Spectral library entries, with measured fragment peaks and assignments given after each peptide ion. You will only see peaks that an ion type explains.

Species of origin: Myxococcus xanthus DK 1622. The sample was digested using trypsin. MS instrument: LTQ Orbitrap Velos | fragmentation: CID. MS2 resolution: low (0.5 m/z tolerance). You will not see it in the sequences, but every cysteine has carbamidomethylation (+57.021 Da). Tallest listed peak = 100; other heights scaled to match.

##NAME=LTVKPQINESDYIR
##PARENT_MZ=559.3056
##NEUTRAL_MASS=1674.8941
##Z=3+
Product m/z|height|assignment
731.55|100|y12 2+
782.37|45|y13 2+
653.52|35|y5
667.60|17|b6
681.85|16|y11 2+
896.66|15|y7
215.27|13|b2
512.29|13|b9 2+
448.90|12|y7 2+
780.70|12|b7
654.34|9|y5 13C
451.43|8|y3
521.54|7|b5-H2O
566.36|6|y4
897.79|6|y7 13C
668.55|5|b6 13C
Match probability: 99%

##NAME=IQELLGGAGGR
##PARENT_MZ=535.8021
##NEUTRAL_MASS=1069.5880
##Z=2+
Product m/z|height|assignment
474.23|100|y6
829.52|81|y9
587.35|48|y7
597.35|37|b5
242.21|31|b2
830.48|30|y9 13C
700.42|29|y8
484.47|29|b4
526.85|28|precursor-H2O 2+
371.37|24|b3
417.26|20|y5
475.34|17|y6 13C
654.34|13|b6
289.27|12|y3
588.42|11|y7 13C
598.52|11|b5 13C
479.23|10|y10 2+
360.33|9|y4
782.53|9|b8
569.43|8|a5 or y7-H2O
467.24|8|b4-NH3
225.23|7|b2-NH3
701.58|6|y8 13C
Match probability: 99%